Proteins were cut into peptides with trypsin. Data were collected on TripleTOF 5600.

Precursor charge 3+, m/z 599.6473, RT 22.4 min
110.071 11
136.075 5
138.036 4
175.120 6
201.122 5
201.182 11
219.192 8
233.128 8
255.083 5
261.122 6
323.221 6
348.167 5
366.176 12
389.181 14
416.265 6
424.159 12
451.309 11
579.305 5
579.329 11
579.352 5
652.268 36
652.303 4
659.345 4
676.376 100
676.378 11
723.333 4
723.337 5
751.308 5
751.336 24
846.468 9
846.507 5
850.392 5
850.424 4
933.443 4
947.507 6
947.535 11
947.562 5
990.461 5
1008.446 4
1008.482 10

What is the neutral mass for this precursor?
That works out to 1795.920 Da: (m/z − 1.00728) × 3.

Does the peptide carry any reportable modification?
Modifications to report: none.

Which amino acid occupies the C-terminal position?
Arginine, written R.

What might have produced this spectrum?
{"DIHGNDVVTGIPYQIR": "secure, 99%"}

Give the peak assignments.
175.120 is y1 +R; 416.265 is y3 +QI; 579.329 is y4 +Y; 676.378 is y5 +P; 846.468 is y7 +GI; 947.535 is y8 +T; 366.176 is b3 +DIH; 652.268 is b6 +GND; 751.336 is b7 +V; 850.392 is b8 +V; 1008.482 is b10 +TG; 659.345 is y5-NH3; 348.167 is b3-H2O; 933.443 is b9-H2O; 990.461 is b10-H2O; 201.122 is a2; 233.128 is int(PY-CO); 261.122 is int(PY); 389.181 is int(PYQ); 424.159 is int(HGND); 110.071 is immonium H; 136.075 is immonium Y

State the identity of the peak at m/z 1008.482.
m/z: 1008.482 | Ion: b10 | Description: the first 10 residues (DIHGNDVVTG), charge 1+

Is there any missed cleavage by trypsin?
No.